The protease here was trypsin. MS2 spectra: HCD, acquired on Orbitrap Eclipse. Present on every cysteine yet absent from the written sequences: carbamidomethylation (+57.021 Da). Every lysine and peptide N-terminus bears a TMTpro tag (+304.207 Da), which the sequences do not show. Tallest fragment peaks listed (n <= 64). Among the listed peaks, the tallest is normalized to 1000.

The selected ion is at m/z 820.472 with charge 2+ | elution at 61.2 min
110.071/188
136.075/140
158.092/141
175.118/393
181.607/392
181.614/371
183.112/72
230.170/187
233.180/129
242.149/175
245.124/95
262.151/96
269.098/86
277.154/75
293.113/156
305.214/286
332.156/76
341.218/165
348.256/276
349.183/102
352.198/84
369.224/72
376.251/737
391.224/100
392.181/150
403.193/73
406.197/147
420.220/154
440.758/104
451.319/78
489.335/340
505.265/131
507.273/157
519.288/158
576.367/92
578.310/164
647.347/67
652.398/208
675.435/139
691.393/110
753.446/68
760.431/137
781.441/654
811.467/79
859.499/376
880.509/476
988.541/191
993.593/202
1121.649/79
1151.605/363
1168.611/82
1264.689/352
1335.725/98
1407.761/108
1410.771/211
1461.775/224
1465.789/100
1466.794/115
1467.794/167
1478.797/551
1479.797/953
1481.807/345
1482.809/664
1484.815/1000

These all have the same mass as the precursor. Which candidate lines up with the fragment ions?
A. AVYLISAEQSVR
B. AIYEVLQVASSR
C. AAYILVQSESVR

B

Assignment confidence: high
Fragment matches: 136.075 = imm(Y) | 158.092 = y1-NH3 | 175.118 = y1 | 242.149 = int LQ | 245.124 = y2-NH3 | 262.151 = y2 | 277.154 = int IY | 293.113 = int YE | 305.214 = intact tag | 332.156 = y3-NH3 | 341.218 = int VLQ | 348.256 = a1 | 349.183 = y3 | 376.251 = b1 | 392.181 = int YEV | 403.193 = y4-NH3 | 406.197 = int IYE | 420.220 = y4 | 489.335 = b2 | 505.265 = int IYEV | 519.288 = y5 | 647.347 = y6 | 652.398 = b3 | 753.446 = a4 | 760.431 = y7 | 781.441 = b4 | 811.467 = prec-H2O 2+ | 859.499 = y8 | 880.509 = b5 | 988.541 = y9 | 993.593 = b6 | 1121.649 = b7 | 1151.605 = y10 | 1264.689 = y11